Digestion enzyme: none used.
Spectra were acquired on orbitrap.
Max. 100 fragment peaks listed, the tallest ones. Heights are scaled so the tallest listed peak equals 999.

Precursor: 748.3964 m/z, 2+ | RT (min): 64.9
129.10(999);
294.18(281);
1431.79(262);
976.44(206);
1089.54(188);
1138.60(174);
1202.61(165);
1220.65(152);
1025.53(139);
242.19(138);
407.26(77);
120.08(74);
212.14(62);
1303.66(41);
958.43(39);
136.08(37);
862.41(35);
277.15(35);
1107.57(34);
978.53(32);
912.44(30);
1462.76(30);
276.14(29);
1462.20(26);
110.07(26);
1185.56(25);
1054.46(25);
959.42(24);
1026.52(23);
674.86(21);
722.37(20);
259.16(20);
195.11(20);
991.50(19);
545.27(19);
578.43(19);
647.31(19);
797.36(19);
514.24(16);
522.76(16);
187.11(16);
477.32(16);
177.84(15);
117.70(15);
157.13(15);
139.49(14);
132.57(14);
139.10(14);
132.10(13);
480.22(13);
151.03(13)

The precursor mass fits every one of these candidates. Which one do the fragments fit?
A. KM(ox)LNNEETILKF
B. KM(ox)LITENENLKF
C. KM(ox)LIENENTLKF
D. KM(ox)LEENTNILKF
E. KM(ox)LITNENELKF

D, which is KM(ox)LEENTNILKF.

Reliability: very strong, 99%
Marked peaks:
  294.18 y2
  976.44 b8
  1089.54 b9
  1202.61 b10
  1220.65 y10
  1025.53 b9-CH4SO
  407.26 y3
  120.08 F immonium
  212.14 b2-CH4SO
  958.43 b8-H2O
  862.41 b7
  277.15 y2-NH3
  1107.57 y9
  978.53 y8
  276.14 b2
  959.42 b8-NH3
  545.27 b9(2+)
  647.31 b5